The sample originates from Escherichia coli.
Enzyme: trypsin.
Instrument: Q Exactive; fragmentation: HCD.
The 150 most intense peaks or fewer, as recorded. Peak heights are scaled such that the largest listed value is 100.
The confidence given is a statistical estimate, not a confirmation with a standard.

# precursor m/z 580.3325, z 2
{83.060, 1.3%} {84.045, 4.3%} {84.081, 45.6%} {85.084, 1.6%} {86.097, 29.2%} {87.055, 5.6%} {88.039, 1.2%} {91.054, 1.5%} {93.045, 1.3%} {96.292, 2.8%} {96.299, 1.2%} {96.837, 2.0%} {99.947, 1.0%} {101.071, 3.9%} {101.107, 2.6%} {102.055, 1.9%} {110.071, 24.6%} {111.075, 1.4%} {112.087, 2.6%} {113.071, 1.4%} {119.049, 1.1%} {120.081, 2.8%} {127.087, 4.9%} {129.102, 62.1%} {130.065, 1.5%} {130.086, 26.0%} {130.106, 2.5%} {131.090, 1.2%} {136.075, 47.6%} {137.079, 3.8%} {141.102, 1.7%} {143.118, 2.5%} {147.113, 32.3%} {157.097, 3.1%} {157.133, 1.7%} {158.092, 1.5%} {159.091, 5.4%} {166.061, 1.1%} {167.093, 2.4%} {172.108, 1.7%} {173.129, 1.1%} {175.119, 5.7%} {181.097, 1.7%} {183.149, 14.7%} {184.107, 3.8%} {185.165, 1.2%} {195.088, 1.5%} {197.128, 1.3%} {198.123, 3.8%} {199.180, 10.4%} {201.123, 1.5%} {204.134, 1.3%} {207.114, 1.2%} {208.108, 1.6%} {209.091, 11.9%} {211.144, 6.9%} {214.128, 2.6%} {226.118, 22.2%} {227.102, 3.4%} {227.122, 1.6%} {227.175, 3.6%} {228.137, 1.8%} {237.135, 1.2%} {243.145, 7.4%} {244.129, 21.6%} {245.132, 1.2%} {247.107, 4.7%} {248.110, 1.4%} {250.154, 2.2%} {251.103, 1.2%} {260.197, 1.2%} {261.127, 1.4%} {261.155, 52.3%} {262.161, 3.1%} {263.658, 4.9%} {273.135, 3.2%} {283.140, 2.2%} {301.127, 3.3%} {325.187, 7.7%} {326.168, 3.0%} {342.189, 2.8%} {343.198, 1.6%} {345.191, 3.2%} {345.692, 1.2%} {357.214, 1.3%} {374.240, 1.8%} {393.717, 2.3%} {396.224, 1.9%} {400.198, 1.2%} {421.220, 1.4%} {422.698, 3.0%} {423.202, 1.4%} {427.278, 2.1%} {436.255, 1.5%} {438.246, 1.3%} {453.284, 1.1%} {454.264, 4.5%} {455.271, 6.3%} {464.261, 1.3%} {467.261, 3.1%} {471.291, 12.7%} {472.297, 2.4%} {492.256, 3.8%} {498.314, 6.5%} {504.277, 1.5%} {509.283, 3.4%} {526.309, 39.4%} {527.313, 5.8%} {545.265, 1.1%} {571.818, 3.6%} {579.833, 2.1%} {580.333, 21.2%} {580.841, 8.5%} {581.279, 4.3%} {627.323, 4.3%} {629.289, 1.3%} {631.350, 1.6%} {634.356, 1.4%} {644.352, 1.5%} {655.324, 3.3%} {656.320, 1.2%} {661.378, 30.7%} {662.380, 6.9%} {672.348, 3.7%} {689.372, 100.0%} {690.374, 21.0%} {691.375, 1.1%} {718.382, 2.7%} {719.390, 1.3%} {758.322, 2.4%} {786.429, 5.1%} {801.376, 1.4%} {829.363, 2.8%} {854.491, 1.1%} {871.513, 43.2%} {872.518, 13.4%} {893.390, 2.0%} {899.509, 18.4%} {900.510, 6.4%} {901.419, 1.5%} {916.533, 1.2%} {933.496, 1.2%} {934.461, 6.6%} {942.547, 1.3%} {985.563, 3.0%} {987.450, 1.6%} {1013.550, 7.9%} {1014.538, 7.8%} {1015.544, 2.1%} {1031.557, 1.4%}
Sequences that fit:
1. [Carbamidomethyl]-RQLAYPINK [likely]
Measured neutral mass: 1158.650 Da
What each peak is: 84.045 is Q-NH3 immonium, 84.081 is K-NH3 immonium, 85.084 is K-NH3 immonium iso1, 86.097 is L/I immonium, 87.055 is N immonium, 101.071 is Q immonium, 101.107 is K immonium, 112.087 is R-NH3 immonium, 129.102 is y1-H2O, 130.086 is y1-NH3, 130.106 is y1-H2O iso1, 131.090 is y1-NH3 iso1, 136.075 is Y immonium, 137.079 is Y immonium iso1, 147.113 is y1, 183.149 is internal-PI-CO, 211.144 is internal-PI, 214.128 is b1, 243.145 is y2-H2O, 244.129 is y2-NH3, 245.132 is y2-NH3 iso1, 261.155 is y2, 262.161 is y2 iso1, 263.658 is b4++, 325.187 is internal-PIN, 342.189 is b2, 345.191 is b5++, 345.692 is b5++ iso1, 357.214 is y3-NH3, 374.240 is y3, 393.717 is b6++, 427.278 is a3, 438.246 is b3-NH3, 453.284 is y4-H2O, 454.264 is y4-NH3, 455.271 is b3, 471.291 is y4, 472.297 is y4 iso1, 498.314 is a4, 509.283 is b4-NH3, 526.309 is b4, 527.313 is b4 iso1, 571.818 is parent-NH3++, 580.333 is parent++, 634.356 is y5, 661.378 is a5, 662.380 is a5 iso1, 672.348 is b5-NH3, 689.372 is b5, 690.374 is b5 iso1, 691.375 is b5 iso2, 786.429 is b6, 871.513 is a7, 872.518 is a7 iso1, 899.509 is b7, 900.510 is b7 iso1, 985.563 is a8, 1013.550 is b8